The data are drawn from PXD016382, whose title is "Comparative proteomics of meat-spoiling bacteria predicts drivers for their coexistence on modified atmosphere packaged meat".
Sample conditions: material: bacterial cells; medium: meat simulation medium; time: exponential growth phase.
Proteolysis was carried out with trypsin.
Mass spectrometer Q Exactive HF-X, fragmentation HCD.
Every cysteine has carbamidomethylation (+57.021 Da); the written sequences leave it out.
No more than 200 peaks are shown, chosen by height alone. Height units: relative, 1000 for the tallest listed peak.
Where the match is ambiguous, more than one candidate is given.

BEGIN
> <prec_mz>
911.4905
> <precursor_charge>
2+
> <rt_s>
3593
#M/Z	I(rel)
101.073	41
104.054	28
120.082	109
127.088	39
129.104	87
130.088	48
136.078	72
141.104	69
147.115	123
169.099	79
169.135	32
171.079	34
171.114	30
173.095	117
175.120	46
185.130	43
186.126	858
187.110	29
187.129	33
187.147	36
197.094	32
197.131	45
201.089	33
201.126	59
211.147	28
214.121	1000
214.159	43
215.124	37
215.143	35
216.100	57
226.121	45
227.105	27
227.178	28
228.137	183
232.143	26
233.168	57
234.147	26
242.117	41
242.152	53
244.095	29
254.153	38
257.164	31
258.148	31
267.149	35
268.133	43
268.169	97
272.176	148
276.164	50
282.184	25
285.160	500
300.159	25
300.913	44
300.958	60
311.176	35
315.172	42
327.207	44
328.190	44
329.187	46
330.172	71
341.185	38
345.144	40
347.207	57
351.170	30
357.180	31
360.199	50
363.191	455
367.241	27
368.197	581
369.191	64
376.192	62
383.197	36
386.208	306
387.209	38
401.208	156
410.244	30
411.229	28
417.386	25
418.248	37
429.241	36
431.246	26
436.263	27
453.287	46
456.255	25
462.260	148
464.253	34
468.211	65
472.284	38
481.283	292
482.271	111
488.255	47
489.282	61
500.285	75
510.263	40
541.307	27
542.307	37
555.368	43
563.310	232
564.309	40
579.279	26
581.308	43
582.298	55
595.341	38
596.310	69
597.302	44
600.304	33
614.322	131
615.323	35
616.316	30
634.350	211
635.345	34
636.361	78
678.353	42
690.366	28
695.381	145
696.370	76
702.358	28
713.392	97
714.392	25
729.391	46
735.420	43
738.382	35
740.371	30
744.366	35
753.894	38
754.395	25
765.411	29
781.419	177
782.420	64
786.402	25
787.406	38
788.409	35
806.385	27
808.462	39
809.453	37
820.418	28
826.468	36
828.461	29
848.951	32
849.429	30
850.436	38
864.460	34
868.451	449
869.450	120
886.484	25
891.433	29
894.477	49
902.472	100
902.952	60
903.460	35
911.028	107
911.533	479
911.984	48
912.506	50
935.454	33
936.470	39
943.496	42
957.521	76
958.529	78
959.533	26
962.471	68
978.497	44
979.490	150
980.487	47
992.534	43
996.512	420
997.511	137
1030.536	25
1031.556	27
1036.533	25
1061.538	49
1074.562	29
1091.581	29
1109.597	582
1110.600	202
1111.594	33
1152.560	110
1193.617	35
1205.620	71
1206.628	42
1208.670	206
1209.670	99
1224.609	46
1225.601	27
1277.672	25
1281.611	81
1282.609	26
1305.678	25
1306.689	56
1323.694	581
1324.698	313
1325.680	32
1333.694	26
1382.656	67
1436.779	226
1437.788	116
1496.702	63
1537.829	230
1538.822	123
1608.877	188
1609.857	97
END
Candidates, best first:
  NVATIDVLQSFATVSEK: 0.90
Molecular formula: C80H132N20O28; Share of listed intensity explained: 66%; Taxon: Carnobacterium maltaromaticum; Observed mass: 1820.966 Da; Residues the ladder does not order: N1-V2, S15-E16
Marked peaks:
y1	147.115
y3	363.191
y4	462.260
y5	563.310
y6	634.350
y7	781.419
y8	868.451
y9	996.512
y10	1109.597
y11	1208.670
y12	1323.694
y13	1436.779
y14	1537.829
y15	1608.877
b2	214.121
b3	285.160
b4	386.208
b6	614.322
b7	713.392
y1-H2O	129.104
y1-NH3	130.088
y2-H2O	258.148
y8-H2O	850.436
y9-H2O	978.497
y9-NH3	979.490
y10-H2O	1091.581
y12-H2O	1305.678
b2-NH3	197.094
b3-H2O	267.149
b3-NH3	268.133
b4-H2O	368.197
b5-H2O	481.283
b5-NH3	482.271
b6-H2O	596.310
b7-H2O	695.381
b7-NH3	696.370
b8-H2O	808.462
b8-NH3	809.453
a2	186.126
a3	257.164
internal VS-H2O	169.099
internal VA	171.114
internal AT	173.095
internal VS	187.110
internal TI-CO	187.147
internal TI-H2O	197.131
internal TV	201.126
internal LQ-CO	214.159
internal TI	215.143
internal QS	216.100
internal LQ	242.152
internal LQS-H2O	311.176
internal IDV	328.190
internal LQS	329.187
internal TID	330.172
internal ATID	401.208
internal TIDV	429.241
imm Q	101.073
imm F	120.082
a2 13C	187.129
b2 13C	215.124
b4 13C	387.209
y5 13C	564.309
b6 13C	615.323
b7 13C	714.392
y7 13C	782.420
y8 13C	869.450
y9-NH3 13C	980.487
y9 13C	997.511
y10 13C	1110.600
y10 13C2	1111.594
y11 13C	1209.670
y12 13C	1324.698
y13 13C	1437.788
y14 13C	1538.822